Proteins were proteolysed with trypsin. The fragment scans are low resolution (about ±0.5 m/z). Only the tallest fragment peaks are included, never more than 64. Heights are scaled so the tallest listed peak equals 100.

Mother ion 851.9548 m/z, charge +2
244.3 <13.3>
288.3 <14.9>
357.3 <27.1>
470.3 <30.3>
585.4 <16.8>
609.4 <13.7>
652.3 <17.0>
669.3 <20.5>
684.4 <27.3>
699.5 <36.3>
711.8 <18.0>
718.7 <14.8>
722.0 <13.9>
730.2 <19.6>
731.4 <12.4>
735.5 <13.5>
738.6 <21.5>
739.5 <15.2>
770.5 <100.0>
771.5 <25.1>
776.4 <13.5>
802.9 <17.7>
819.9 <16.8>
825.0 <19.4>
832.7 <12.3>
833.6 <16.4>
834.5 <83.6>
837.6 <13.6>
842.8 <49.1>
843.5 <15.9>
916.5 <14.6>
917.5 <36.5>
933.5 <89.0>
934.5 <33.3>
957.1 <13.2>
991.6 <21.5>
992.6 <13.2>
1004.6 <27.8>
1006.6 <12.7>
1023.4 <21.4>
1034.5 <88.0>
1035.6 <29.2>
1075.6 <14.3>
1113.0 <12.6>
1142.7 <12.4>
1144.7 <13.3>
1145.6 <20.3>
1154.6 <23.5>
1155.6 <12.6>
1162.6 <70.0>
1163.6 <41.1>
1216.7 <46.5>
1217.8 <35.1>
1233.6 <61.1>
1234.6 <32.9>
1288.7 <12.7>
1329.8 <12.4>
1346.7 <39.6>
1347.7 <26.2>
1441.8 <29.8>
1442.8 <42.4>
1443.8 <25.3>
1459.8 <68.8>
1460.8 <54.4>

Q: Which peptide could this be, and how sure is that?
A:
  LINEAQTYANDILPK [99%]

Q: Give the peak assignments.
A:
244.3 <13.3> y2
288.3 <14.9> ?
357.3 <27.1> y3
470.3 <30.3> y4 or b4
585.4 <16.8> y5
609.4 <13.7> ?
652.3 <17.0> b6-NH3
669.3 <20.5> b6
684.4 <27.3> ?
699.5 <36.3> y6
711.8 <18.0> ?
718.7 <14.8> ?
722.0 <13.9> ?
730.2 <19.6> ?
731.4 <12.4> ?
735.5 <13.5> ?
738.6 <21.5> ?
739.5 <15.2> ?
770.5 <100.0> y7
771.5 <25.1> y7 13C
776.4 <13.5> ?
802.9 <17.7> ?
819.9 <16.8> ?
825.0 <19.4> ?
832.7 <12.3> ?
833.6 <16.4> ?
834.5 <83.6> ?
837.6 <13.6> ?
842.8 <49.1> p-H2O²⁺
843.5 <15.9> ?
916.5 <14.6> b8-NH3 or y8-NH3
917.5 <36.5> ?
933.5 <89.0> y8
934.5 <33.3> y8 13C
957.1 <13.2> ?
991.6 <21.5> ?
992.6 <13.2> ?
1004.6 <27.8> b9
1006.6 <12.7> ?
1023.4 <21.4> ?
1034.5 <88.0> y9
1035.6 <29.2> y9 13C
1075.6 <14.3> ?
1113.0 <12.6> ?
1142.7 <12.4> ?
1144.7 <13.3> y10-H2O
1145.6 <20.3> y10-NH3
1154.6 <23.5> ?
1155.6 <12.6> ?
1162.6 <70.0> y10
1163.6 <41.1> y10 13C
1216.7 <46.5> y11-NH3 or b11-NH3
1217.8 <35.1> ?
1233.6 <61.1> y11 or b11
1234.6 <32.9> ?
1288.7 <12.7> ?
1329.8 <12.4> ?
1346.7 <39.6> b12
1347.7 <26.2> b12 13C
1441.8 <29.8> b13-H2O
1442.8 <42.4> b13-NH3
1443.8 <25.3> b13-NH3 13C
1459.8 <68.8> b13
1460.8 <54.4> b13 13C